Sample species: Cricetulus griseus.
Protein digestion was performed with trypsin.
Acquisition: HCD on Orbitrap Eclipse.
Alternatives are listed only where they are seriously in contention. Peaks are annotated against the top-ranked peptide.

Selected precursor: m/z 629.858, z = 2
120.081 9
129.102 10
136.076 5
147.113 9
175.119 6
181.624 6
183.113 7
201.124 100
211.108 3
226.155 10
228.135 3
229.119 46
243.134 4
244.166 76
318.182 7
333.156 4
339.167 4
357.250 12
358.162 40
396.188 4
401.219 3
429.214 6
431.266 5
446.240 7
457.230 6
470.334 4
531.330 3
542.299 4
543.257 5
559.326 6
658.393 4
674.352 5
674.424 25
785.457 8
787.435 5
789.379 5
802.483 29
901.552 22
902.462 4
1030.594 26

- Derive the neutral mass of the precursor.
  From (m/z − 1.00728) × 2 we get 1257.701 Da.

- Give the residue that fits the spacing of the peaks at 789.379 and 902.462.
  Subtraction gives 113.083, which matches the residue mass of leucine or isoleucine (L/I) (113.084).

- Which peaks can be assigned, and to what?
  y1 +K 147.11, y2 +P 244.17, y3 +I 357.25, y4 +L 470.33, y6 +GF 674.42, y7 +Q 802.48, y8 +V 901.55, y9 +E 1030.59, b2 +DI 229.12, b3 +E 358.16, b4 +V 457.23, b7 +QGF 789.38, b8 +L 902.46, y1-H2O 129.10, y2-H2O 226.16, y7-NH3 785.46, b2-H2O 211.11, a2 201.12, int. VQ 228.14, int. IE 243.13, int. GFL 318.18, int. QGF 333.16, int. GFLI 431.27, int. QGFL 446.24, imm. F 120.08

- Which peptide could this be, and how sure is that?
  DIEVQGFLIPK - 99%